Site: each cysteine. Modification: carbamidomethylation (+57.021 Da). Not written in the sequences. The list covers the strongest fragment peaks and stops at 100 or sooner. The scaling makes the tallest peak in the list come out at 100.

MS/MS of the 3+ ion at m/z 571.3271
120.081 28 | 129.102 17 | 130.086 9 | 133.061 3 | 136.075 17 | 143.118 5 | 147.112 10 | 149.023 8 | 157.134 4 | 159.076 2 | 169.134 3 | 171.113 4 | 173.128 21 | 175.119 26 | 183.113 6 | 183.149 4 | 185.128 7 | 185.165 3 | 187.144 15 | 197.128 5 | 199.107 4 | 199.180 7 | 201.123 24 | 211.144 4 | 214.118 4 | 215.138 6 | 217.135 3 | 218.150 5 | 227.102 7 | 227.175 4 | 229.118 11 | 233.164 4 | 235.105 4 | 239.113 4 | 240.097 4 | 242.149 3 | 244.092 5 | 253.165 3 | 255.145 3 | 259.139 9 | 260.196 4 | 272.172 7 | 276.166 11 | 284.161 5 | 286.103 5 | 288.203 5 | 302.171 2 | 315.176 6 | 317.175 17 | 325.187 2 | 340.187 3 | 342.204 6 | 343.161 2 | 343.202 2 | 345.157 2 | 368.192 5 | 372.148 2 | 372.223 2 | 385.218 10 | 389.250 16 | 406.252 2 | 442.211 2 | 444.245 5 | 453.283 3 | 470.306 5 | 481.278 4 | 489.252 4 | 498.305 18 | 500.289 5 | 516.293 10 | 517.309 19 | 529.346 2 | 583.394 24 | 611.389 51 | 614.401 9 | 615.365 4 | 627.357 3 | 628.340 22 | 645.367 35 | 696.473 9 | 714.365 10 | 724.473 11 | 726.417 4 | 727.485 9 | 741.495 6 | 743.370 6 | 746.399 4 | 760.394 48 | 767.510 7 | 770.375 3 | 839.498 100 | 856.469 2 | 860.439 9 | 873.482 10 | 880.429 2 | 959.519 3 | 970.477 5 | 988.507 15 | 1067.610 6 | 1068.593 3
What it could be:
  LRDLLLDIDQQLTR (confidence 0.99)
PTMs: none
Error: -2.0 ppm
Matched intensity: 60%
Cleavages seen: 11 of 13
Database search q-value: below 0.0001
Precursor neutral mass: 1710.959 Da
Order taken from the database: L1-D3
Peak labels: y(1) = 175.119; LT-CO internal = 187.144; LT-H2O internal = 197.128; LL-CO internal = 199.180; DL-CO internal = 201.123; LT internal = 215.138; LL internal = 227.175; DL internal = 229.118; QL internal = 242.149; DQ internal = 244.092; b(2)-NH3 = 253.165; y(2)-NH3 = 259.139; y(2) = 276.166; DLL internal = 342.204; b(3)-NH3 = 368.192; DQQ internal = 372.148; y(3)-NH3 = 372.223; b(3) = 385.218; y(3) = 389.250; a(4) = 470.306; b(4)-NH3 = 481.278; b(4) = 498.305; y(4) = 517.309; a(5) = 583.394; b(5) = 611.389; y(5)-H2O = 627.357; y(5)-NH3 = 628.340; y(5) = 645.367; a(6) = 696.473; b(6) = 724.473; y(6)-NH3 = 743.370; y(6) = 760.394; b(7) = 839.498; y(7) = 873.482; y(8) = 988.507; b(9) = 1067.610

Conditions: The sample analysed here came from Schistosoma mansoni. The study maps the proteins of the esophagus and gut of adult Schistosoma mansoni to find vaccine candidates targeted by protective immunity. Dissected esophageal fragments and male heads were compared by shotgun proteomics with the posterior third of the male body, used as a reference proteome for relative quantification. The sample: material: male posterior third (back end); time: adult, 45 days after mouse infection; sex: male. The peptides come from proteins digested with trypsin.